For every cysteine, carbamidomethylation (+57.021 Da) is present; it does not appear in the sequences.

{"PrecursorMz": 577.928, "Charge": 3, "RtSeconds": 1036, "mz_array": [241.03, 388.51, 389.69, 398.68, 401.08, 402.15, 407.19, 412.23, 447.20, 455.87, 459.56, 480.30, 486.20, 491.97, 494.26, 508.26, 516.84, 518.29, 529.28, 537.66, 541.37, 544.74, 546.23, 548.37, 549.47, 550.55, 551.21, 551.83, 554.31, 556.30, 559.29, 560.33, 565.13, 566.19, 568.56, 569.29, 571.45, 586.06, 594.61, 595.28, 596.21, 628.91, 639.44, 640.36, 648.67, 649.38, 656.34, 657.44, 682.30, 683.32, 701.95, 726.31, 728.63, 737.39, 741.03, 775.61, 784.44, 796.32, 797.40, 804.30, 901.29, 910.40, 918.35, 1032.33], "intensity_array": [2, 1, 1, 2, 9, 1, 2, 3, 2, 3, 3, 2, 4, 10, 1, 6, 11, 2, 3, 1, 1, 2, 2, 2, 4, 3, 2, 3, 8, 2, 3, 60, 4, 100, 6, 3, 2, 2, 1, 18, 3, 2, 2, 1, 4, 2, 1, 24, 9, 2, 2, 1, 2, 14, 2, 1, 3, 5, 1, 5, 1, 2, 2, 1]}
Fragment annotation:
398.68 → y7^2
401.08 → b3-18
402.15 → b3-18 M+1
455.87 → y8^2
491.97 → y13^3
508.26 → y4
516.84 → b9-18^2
560.33 → b10-18^2
569.29 → b10^2
595.28 → y5
596.21 → y5 M+1
628.91 → y11^2
657.44 → y12^2
682.30 → y6
683.32 → y6 M+1
737.39 → y13^2
796.32 → y7
797.40 → y7 M+1
804.30 → b7-18
910.40 → y8
918.35 → b8-18
Call: EECGKAFNNSSTLM(+15.99)K
Est. probability: 99%
PTMs: oxidation on M14
Chemical formula: C70H114N20O27S2
Calculated mass: 1730.7604 Da
Matched intensity: 49%
Backbone bonds with an ion: 8 of 14
Precursor neutral mass: 1730.762 Da
Residues the ladder does not order: K5-F7, T12-K15

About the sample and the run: Sample details: run type: standard; material: synthetic tryptic peptide pool. Mass spectrometer: Orbitrap Fusion ETD. Fragmentation method: CID. Fragment tolerance: 0.5 m/z. These are synthetic peptides, not a digest.